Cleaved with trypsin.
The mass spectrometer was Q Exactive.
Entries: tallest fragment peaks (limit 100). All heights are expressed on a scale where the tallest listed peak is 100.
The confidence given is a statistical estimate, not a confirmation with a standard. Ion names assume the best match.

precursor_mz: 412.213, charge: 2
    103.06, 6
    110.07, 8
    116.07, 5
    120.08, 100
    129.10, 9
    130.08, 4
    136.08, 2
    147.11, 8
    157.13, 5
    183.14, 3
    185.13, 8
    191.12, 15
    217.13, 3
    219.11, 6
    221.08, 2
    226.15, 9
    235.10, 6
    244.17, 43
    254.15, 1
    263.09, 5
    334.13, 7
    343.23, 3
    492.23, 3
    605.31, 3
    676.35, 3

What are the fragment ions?
147.11 y1, 244.17 y2, 343.23 y3, 492.23 y4, 605.31 y5, 676.35 y6, 219.11 b2, 129.10 y1-H2O, 191.12 a2, 263.09 internal-IC[+45.9877], 334.13 internal-AIC[+45.9877], 120.08 imm. F

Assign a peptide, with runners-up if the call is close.
1. FAIC[+45.9877]VPK [0.99]